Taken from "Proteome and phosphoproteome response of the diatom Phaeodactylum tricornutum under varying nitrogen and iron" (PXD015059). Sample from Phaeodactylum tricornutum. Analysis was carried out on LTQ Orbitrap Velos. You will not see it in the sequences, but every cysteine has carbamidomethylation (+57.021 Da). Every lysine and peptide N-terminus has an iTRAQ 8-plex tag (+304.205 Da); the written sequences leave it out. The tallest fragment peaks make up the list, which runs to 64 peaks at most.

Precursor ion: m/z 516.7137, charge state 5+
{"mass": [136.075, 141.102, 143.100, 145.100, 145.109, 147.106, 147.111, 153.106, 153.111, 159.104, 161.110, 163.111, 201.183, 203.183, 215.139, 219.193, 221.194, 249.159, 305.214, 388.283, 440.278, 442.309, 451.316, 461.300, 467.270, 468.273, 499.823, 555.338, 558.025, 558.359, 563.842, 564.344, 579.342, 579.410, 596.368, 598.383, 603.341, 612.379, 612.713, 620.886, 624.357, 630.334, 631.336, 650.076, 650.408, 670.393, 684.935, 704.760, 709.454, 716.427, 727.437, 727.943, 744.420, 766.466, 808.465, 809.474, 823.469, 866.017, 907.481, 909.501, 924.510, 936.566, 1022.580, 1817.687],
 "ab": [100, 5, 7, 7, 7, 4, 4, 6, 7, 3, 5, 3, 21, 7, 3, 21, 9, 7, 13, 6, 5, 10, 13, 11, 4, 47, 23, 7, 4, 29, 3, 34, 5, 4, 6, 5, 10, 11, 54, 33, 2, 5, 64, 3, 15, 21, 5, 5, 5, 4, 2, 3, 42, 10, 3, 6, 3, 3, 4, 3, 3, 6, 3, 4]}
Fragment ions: 136.075 (immonium Y), 305.214 (whole tag), 440.278 (a1), 442.309 (y2++), 451.316 (y1), 468.273 (b1), 499.823 (y3++), 555.338 (y4-H2O++), 558.359 (y6+++), 564.344 (y4++), 596.368 (int(YK)), 603.341 (a2), 612.379 (y5-NH3++), 612.713 (y7+++), 620.886 (y5++), 631.336 (b2), 650.408 (y8+++), 670.393 (b5++), 704.760 (y9+++), 709.454 (int(IYK)), 716.427 (a3), 744.420 (b3), 907.481 (b4)
Ranked matches: {"YYIYKIEDKK": 0.99}
Mods: only the fixed ones; Formula: C94[13C]28H195N25[15N]4O30; Calculated monoisotopic mass: 2578.5445 Da; Backbone bonds with an ion: 9 of 9; Neutral mass: 2578.532 Da; Order not fixed by the main ion series: none